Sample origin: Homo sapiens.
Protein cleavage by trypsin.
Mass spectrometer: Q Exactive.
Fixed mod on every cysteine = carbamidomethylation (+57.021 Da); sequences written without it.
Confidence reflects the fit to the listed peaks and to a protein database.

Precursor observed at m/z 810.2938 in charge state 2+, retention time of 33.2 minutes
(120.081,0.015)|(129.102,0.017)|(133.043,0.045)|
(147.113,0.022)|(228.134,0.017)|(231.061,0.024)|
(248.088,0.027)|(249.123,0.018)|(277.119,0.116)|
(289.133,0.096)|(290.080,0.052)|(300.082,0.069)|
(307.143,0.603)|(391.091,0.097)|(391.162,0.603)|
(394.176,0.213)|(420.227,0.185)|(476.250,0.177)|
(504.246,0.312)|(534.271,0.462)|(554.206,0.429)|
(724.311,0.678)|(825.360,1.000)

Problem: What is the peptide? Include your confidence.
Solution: DDCEQM[Oxidation]TGLCSCK
Confidence: 99%

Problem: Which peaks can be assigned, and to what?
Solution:
m/z 147.11: y1
m/z 307.14: y2
m/z 394.18: y3
m/z 554.21: y4
m/z 724.31: y6
m/z 825.36: y7
m/z 231.06: b2
m/z 391.09: b3
m/z 129.10: y1-H2O
m/z 289.13: y2-H2O
m/z 290.08: int. CE
m/z 133.04: imm C(cam)

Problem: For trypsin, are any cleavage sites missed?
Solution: Zero.

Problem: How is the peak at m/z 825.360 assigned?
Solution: m/z 825.360 represents y7, namely the last 7 residues (TGLCSCK), charge 1+.

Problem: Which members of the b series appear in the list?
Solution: b2 and b3.